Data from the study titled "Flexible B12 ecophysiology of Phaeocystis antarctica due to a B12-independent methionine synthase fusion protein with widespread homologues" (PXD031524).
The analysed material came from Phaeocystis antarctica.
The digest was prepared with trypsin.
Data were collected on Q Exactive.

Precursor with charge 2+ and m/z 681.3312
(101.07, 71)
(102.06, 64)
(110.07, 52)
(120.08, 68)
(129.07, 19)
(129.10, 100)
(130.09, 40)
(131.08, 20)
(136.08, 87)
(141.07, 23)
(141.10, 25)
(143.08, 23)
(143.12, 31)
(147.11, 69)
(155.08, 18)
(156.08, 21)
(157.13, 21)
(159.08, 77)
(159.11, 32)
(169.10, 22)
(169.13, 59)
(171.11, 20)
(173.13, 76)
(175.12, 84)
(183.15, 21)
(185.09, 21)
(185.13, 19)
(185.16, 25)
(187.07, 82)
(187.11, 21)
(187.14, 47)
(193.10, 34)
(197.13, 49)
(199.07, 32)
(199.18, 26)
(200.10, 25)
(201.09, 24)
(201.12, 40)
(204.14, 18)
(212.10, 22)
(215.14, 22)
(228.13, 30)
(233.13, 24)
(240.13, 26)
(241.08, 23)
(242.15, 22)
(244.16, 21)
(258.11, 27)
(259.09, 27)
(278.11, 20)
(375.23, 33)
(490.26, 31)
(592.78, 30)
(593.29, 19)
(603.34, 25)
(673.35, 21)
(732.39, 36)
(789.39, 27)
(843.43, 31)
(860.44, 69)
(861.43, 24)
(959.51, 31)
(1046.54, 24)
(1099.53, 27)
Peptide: GEESVQELDLSR [99%]
PTMs: none
Precursor error: +0.6 ppm
Intensity explained: 29%
Measured neutral mass: 1360.648 Da
Peak labels: imm. Q (101.07) | imm. E (102.06) | a2 (159.08) | y1 (175.12) | b2 (187.07) | y3 (375.23) | y4 (490.26) | y5 (603.34) | y6 (732.39) | y7-NH3 (843.43) | y7 (860.44) | y8 (959.51) | y9 (1046.54)